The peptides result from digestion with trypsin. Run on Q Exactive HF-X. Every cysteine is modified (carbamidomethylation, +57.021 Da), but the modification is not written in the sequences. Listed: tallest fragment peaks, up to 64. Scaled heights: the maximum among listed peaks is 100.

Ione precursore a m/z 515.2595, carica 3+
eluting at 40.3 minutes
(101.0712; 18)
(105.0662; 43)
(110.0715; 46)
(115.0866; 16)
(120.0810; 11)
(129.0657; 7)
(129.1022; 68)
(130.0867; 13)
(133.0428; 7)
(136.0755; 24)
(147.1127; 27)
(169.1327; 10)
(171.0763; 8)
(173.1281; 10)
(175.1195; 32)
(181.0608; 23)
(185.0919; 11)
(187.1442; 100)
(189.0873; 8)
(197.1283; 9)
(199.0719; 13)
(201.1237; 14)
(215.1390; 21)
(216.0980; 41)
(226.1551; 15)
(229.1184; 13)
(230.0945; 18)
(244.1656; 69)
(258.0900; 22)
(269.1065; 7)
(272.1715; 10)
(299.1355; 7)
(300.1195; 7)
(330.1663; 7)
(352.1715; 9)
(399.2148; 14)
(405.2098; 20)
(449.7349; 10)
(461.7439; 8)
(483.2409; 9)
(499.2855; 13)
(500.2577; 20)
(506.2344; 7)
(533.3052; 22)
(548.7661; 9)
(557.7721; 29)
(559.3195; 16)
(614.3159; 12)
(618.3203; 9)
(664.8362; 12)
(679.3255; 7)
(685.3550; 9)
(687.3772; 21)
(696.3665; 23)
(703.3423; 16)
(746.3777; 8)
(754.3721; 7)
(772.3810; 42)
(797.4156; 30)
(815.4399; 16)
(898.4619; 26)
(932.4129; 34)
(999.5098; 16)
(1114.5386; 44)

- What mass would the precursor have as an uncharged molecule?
  1542.757 Da, which is the difference m/z − 1.00728 multiplied by 3.

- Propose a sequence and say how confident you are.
  SQTIDTTTYKTER
How sure: 99%

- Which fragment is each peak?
  y9 1114.5386 | p++ 772.3810 | b2 216.0980 | y1 175.1195 | y6 797.4156 | y9++ 557.7721 | y7 898.4619 | Y immonium 136.0755 | y5 696.3665 | y4 533.3052 | y3 405.2098 | y8++ 500.2577 | Q immonium 101.0712 | y8 999.5098 | y6++ 399.2148 | b2-NH3 199.0719 | y10++ 614.3159 | y11++ 664.8362 | y7++ 449.7349 | y9-H2O++ 548.7661 | internal-TID 330.1663 | b3-NH3 300.1195 | b3-H2O 299.1355

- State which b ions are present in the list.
  b2.

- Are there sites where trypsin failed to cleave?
  1: after K10.

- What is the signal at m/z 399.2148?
  It is y6++ at m/z 399.2148: the last 6 residues (TYKTER), charge 2+.